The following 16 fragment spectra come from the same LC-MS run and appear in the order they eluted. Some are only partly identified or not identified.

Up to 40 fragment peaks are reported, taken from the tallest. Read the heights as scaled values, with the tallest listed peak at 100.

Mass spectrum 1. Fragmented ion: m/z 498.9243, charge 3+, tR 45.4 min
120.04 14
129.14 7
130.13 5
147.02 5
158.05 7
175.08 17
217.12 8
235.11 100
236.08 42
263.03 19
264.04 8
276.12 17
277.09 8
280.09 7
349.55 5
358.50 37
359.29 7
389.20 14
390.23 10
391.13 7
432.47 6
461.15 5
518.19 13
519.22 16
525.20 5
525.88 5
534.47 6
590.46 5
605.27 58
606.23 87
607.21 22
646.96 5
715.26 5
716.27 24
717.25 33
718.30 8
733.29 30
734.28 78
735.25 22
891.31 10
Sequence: NAELEQEIH[Carbamidomethyl]NLK, 15%; NAELE[Carbamidomethyl]QEIHNLK, 10%; NAELEQE[Carbamidomethyl]IHNLK, 5%
The doubt is over which residue is modified.
Measured neutral mass: 1493.751 Da
Peak assignments (best match):
147.02  y1 +K
534.47  y8++
129.14  y1-H2O

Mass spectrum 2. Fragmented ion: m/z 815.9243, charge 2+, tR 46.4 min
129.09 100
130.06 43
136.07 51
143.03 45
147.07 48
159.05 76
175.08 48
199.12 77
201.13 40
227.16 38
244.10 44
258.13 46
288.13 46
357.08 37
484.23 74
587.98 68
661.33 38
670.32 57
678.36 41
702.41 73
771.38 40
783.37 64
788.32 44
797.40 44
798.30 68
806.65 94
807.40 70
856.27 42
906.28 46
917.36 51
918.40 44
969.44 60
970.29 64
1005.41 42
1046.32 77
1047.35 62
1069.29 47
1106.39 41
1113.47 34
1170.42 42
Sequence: IINDKEEEIEELR picked at isotope +1, 99%
Modified residues: none | Protein: Uncharacterized protein (A0A913XP83) | Residues: 818-830 | Species: Exaiptasia diaphana | Measured neutral mass: 1629.834 Da (M+1 peak)
Peak assignments:
175.08  y1 +R
288.13  y2 +L
788.32  y6
917.36  y7 +E
1046.32  y8 +E
587.98  y9++ +K
702.41  y11++ +ND
227.16  b2 +II
199.12  a2
806.65  precursor-H2O++
1047.35  y8 isotope

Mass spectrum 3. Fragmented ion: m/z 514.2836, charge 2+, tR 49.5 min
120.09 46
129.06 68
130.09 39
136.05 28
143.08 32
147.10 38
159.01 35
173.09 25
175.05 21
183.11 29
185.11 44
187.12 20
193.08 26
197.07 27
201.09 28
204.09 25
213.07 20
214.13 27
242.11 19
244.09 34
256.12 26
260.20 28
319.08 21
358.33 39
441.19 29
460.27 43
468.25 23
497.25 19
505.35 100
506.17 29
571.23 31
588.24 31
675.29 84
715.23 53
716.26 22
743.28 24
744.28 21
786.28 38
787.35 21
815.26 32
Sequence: QLAPIWD[Carbamidomethyl]K, 75%
Measured neutral mass: 1026.553 Da
Peak assignments:
147.10  y1 +K
319.08  y2 +D[Carbamidomethyl]
715.23  y5 +PIW
358.33  y5++
786.28  y6 +A
242.11  b2 +QL
129.06  y1-H2O
214.13  a2
505.35  precursor-H2O++
159.01  imm(W)
716.26  y5 isotope
787.35  y6 isotope

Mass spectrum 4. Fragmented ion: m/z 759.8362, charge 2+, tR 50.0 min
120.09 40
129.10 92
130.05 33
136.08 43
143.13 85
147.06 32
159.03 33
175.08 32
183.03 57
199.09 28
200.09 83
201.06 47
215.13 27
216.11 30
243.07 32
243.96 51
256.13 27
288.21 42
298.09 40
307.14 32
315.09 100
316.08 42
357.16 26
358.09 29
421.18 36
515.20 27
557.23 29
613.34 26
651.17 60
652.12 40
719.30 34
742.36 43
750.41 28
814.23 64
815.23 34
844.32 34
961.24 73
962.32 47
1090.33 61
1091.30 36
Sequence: AQDLEFYTENC[Carbamidomethyl]K picked at isotope +1, 99%
Modified residues: carbamidomethylation on C11 | Measured neutral mass: 1517.658 Da (M+1 peak)
Peak assignments:
147.06  y1 +K
307.14  y2 +C[Carbamidomethyl]
421.18  y3 +N
651.17  y5 +TE
814.23  y6 +Y
961.24  y7 +F
1090.33  y8 +E
200.09  b2 +AQ
315.09  b3 +D
557.23  b5 +LE
129.10  y1-H2O
183.03  b2-NH3
750.41  precursor-H2O++
120.09  imm(F)
136.08  imm(Y)
815.23  y6 isotope
962.32  y7 isotope
1091.30  y8 isotope

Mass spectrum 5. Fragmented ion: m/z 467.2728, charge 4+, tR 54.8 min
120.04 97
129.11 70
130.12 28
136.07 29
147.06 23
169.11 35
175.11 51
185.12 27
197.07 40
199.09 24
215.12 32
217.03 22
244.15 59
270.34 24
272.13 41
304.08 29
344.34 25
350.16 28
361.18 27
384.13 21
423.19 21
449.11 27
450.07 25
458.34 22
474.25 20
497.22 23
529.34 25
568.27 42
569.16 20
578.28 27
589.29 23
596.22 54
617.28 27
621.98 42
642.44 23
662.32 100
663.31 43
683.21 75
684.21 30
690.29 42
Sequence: PVLNAKPNFEILKEPR picked at isotope +1, 98%
Modified residues: none | Protein: MARVEL domain-containing protein (A0A913X3K5) | Residues: 2-17 | Species: Exaiptasia diaphana | Measured neutral mass: 1865.062 Da (M+1 peak)
Peak assignments:
175.11  y1 +R
272.13  y2 +P
529.34  y4 +KE
642.44  y5 +L
621.98  y10++
197.07  b2 +PV
384.13  y3-NH3
169.11  a2
120.04  imm(F)

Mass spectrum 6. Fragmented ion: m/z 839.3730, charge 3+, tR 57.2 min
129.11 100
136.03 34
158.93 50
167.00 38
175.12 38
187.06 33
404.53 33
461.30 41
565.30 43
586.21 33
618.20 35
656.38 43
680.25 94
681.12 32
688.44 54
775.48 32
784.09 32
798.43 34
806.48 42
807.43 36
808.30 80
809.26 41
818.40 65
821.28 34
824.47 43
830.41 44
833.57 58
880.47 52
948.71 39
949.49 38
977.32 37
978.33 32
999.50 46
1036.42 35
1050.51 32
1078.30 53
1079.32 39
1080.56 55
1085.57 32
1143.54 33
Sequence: SSD[Carbamidomethyl]ATTHFETAC[Carbamidomethyl]DDIKDVYQR, 35%; SSDATTH[Carbamidomethyl]FETAC[Carbamidomethyl]DDIKDVYQR, 20%; [Carbamidomethyl]-SSDATTHFETAC[Carbamidomethyl]DDIKDVYQR, 10%
The doubt is over which residue is modified.
Measured neutral mass: 2515.097 Da
Peak assignments (best match):
565.30  y4
680.25  y5 +D
808.30  y6 +K
1036.42  y8 +DI
656.38  y10++ +C[Carbamidomethyl]D
880.47  y14++
999.50  y16++ +TH
1085.57  y18++ +AT
798.43  b14++
175.12  y1 or b2
833.57  precursor-H2O+++
136.03  imm(Y)
681.12  y5 isotope
809.26  y6 isotope

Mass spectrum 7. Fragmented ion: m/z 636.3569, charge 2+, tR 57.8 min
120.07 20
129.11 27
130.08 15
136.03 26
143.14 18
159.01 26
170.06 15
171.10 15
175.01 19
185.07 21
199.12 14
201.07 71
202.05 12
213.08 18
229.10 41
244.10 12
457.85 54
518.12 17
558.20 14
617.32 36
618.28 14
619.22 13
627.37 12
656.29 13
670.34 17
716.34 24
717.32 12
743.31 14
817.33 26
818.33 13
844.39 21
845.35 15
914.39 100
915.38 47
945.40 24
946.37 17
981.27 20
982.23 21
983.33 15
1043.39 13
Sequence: DPLTTSVTPALR picked at isotope +1, 90%
Modified residues: none | Measured neutral mass: 1270.699 Da (M+1 peak)
Peak assignments:
175.01  y1 +R
656.29  y6
743.31  y7 +S
844.39  y8 +T
945.40  y9 +T
213.08  b2 +DP
185.07  a2
845.35  y8 isotope
946.37  y9 isotope

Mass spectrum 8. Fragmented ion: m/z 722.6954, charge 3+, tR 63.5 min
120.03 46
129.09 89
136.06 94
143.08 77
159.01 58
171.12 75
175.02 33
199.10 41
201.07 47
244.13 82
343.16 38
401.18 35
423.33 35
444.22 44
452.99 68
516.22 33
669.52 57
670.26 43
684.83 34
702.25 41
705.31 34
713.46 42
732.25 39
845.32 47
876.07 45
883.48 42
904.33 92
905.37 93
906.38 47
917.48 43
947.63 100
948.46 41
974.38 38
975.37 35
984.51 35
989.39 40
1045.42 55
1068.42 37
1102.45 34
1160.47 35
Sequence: ESKGQM[Oxidation]VSVSAAELDELDLK picked at isotope +1, 90%
Modified residues: oxidation on M6 | Measured neutral mass: 2165.064 Da (M+1 peak)
Peak assignments:
732.25  y6
845.32  y7 +L
974.38  y8 +E
1045.42  y9 +A
129.09  y1-H2O

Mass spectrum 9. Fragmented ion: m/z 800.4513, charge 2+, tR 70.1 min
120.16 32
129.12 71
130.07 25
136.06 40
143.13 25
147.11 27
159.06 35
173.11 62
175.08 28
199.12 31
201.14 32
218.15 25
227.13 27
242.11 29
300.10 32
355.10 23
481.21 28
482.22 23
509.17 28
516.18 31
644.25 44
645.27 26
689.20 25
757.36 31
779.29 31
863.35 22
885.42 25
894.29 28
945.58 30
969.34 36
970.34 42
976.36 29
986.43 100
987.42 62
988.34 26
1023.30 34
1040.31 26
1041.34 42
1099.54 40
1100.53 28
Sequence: SIGNQITQLQNALAK picked at isotope +1, 99%
Modified residues: none | Protein: Dolichyl-diphosphooligosaccharide--protein glycosyltransferase subunit 1 (A0A913YBF1) | Residues: 521-535 | Species: Exaiptasia diaphana | Measured neutral mass: 1598.888 Da (M+1 peak)
Peak assignments:
147.11  y1 +K
218.15  y2 +A
516.18  y5 +NAL
644.25  y6 +Q
757.36  y7 +L
885.42  y8 +Q
986.43  y9 +T
1099.54  y10 +I
201.14  b2 +SI
355.10  b4-NH3
173.11  a2
987.42  y9 isotope
1100.53  y10 isotope

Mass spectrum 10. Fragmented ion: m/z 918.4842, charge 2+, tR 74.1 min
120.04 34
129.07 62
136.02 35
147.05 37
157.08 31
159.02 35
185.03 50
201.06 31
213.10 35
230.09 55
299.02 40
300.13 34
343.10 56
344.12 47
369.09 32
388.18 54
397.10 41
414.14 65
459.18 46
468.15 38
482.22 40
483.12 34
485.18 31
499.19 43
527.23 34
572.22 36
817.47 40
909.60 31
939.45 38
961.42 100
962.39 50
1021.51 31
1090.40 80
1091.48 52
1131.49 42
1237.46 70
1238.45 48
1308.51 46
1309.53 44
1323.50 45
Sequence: AIDNLAFEGSGSTLAGALK picked at isotope +1, 99%
Modified residues: none | Protein: VWFA domain-containing protein (A0A913XXR6) | Residues: 96-114 | Species: Exaiptasia diaphana | Measured neutral mass: 1834.954 Da (M+1 peak)
Peak assignments:
147.05  y1 +K
388.18  y4 +GAL
459.18  y5 +A
572.22  y6 +L
817.47  y9 +GST
961.42  y11 +GS
1090.40  y12 +E
1237.46  y13 +F
1308.51  y14 +A
185.03  b2 +AI
414.14  b4 +DN
527.23  b5 +L
129.07  y1-H2O
397.10  b4-NH3
157.08  a2
499.19  a5
120.04  imm(F)
962.39  y11 isotope
1091.48  y12 isotope
1238.45  y13 isotope
1309.53  y14 isotope

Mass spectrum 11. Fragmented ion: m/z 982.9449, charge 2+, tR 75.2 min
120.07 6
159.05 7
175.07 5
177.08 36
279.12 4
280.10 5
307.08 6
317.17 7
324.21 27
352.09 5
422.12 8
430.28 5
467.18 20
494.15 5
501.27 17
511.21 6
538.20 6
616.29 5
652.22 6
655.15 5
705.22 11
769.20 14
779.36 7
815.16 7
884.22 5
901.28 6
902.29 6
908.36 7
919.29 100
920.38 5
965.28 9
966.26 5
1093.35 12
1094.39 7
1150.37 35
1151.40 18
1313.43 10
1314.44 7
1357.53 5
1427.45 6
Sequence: [Carbamidomethyl]-FFDANYGGQEYDALAAR, 70%
Measured neutral mass: 1963.875 Da
Peak assignments:
175.07  y1 +R
317.17  y3 +AA
430.28  y4 +L
501.27  y5 +A
616.29  y6 +D
779.36  y7 +Y
908.36  y8 +E
1093.35  y10 +GQ
1150.37  y11 +G
1313.43  y12 +Y
1427.45  y13 +N
352.09  b2 +[Carbamidomethyl]-FF
467.18  b3 +D
538.20  b4 +A
652.22  b5 +N
815.16  b6 +Y
705.22  y13-H2O++
177.08  a1
324.21  a2
901.28  a8
120.07  imm(F)
1094.39  y10 isotope
1151.40  y11 isotope
1314.44  y12 isotope

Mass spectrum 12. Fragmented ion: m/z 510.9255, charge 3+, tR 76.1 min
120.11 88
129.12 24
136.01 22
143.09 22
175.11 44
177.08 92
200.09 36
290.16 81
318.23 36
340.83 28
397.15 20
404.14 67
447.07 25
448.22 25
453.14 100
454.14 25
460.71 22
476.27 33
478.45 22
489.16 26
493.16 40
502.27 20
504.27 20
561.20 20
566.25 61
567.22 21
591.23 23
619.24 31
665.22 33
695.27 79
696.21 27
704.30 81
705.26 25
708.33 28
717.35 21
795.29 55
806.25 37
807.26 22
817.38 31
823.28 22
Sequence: [Carbamidomethyl]-FKDIFQEIYDR, 45%; FKD[Carbamidomethyl]IFQEIYDR, 20%
The doubt is over which residue is modified.
Measured neutral mass: 1529.755 Da
Peak assignments (best match):
175.11  y1 +R
290.16  y2 +D
453.14  y3 +Y
566.25  y4 +I
695.27  y5 +E
823.28  y6 +Q
448.22  b3 +[Carbamidomethyl]-FKD
561.20  b4 +I
708.33  b5 +F
177.08  a1
591.23  y9-NH3++ or y9-H2O++
120.11  imm(F)
136.01  imm(Y)
454.14  y3 isotope
567.22  y4 isotope
696.21  y5 isotope

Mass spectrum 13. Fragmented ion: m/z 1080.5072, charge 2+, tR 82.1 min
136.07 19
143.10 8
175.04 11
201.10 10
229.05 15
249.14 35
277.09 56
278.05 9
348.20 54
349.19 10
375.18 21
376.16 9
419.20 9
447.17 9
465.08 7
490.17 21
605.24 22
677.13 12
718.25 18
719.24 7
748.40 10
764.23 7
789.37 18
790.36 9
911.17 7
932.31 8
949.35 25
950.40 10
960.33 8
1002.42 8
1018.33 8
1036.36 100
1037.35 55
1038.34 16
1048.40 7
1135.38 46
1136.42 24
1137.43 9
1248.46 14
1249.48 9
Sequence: YLAVSDDM[Oxidation]LVSC[Carbamidomethyl]AIDDTVR picked at isotope +1, 99%
Modified residues: oxidation on M8 and carbamidomethylation on C12 | Protein: Actin-interacting protein 1 (A0A913X0L7) | Residues: 372-390 | Species: Exaiptasia diaphana | Measured neutral mass: 2159.000 Da (M+1 peak)
Peak assignments:
175.04  y1 +R
375.18  y3 +TV
490.17  y4 +D
605.24  y5 +D
718.25  y6 +I
789.37  y7 +A
949.35  y8 +C[Carbamidomethyl]
1036.36  y9 +S
1135.38  y10 +V
1248.46  y11 +L
277.09  b2 +YL
348.20  b3 +A
447.17  b4 +V
764.23  b7 +SDD
911.17  b8 +M[Oxidation]
932.31  y8-NH3
1018.33  y9-H2O
249.14  a2
419.20  a4
719.24  y6 isotope
790.36  y7 isotope
950.40  y8 isotope
1037.35  y9 isotope
1136.42  y10 isotope
1249.48  y11 isotope

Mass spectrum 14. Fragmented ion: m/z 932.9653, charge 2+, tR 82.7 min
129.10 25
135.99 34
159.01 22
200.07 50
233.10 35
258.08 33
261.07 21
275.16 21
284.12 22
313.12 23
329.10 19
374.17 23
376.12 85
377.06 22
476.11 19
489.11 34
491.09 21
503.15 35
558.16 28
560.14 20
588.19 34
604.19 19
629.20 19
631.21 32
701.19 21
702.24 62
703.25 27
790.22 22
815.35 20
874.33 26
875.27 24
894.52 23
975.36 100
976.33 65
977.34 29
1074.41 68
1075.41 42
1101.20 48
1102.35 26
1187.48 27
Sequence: VSDPYDLVC[Carbamidomethyl]LAQEVQK picked at isotope +1, 99%
Modified residues: carbamidomethylation on C9 | Protein: Uncharacterized protein (A0A913WPI6) | Residues: 37-52 | Species: Exaiptasia diaphana | Measured neutral mass: 1863.916 Da (M+1 peak)
Peak assignments:
275.16  y2 +QK
374.17  y3 +V
503.15  y4 +E
631.21  y5 +Q
702.24  y6 +A
815.35  y7 +L
975.36  y8 +C[Carbamidomethyl]
1074.41  y9 +V
1187.48  y10 +L
790.22  b7
284.12  b3-H2O
159.01  a2
135.99  imm(Y)
703.25  y6 isotope
976.33  y8 isotope
1075.41  y9 isotope

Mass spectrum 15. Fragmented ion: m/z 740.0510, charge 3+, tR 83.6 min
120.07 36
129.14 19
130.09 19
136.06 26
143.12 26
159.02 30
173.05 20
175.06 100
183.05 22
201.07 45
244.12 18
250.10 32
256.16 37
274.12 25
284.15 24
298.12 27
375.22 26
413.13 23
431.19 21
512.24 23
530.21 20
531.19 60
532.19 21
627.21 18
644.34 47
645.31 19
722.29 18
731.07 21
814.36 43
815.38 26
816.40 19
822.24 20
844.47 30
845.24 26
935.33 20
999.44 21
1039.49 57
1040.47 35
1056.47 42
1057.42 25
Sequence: EVSITPSNM[Oxidation]WGGQGLLGVSIR picked at isotope +1, 90%
Modified residues: oxidation on M9 | Protein: PDZ GRASP-type domain-containing protein (A0A913WS08) | Residues: 81-101 | Species: Exaiptasia diaphana | Measured neutral mass: 2217.131 Da (M+1 peak)
Peak assignments:
175.06  y1 +R
375.22  y3 +SI
531.19  y5 +GV
644.34  y6 +L
814.36  y8 +GL
999.44  y10 +GQ
1056.47  y11 +G
844.47  y16++
530.21  b5
627.21  b6 +P
731.07  b14++
298.12  b3-H2O
512.24  b5-H2O
201.07  a2
159.02  imm(W)
532.19  y5 isotope
645.31  y6 isotope
815.38  y8 isotope
1057.42  y11 isotope

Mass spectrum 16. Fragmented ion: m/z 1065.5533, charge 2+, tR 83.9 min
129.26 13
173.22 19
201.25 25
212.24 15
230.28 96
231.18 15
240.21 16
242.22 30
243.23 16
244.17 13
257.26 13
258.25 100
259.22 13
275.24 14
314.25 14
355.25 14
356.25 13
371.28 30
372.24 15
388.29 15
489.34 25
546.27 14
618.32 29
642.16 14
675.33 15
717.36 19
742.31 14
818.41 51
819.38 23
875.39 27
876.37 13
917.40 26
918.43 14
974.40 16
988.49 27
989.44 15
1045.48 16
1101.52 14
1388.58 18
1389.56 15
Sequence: no peptide assigned
Measured neutral mass: 2129.092 Da

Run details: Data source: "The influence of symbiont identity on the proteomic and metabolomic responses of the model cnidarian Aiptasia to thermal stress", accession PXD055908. Species: Exaiptasia diaphana. The study asks how the identity of the dinoflagellate symbiont (native Breviolum minutum versus non-native Symbiodinium microadriaticum or Durusdinium trenchii) shapes the host proteome and metabolome response of the anemone Aiptasia to heat stress. Inoculated anemones were kept at control temperature or ramped to 32 °C, with 5 replicate jars per symbiont and temperature, and the host fraction was analysed. Host fraction separated from symbionts by centrifugation, freeze-dried; proteins from metabolite-extraction pellet by filter-aided prep (SDC, reduction, alkylation, trypsin), C18 desalting; nanoLC C18 gradient, Orbitrap Fusion Lumos DDA top-20 HCD, ion-trap MS2. Sample conditions: material: host tissue fraction (symbionts removed). Digestion: trypsin. Fragmentation was carried out by HCD, with Orbitrap Fusion Lumos as the instrument. Low-resolution MS/MS; allow 0.5 m/z on fragment masses.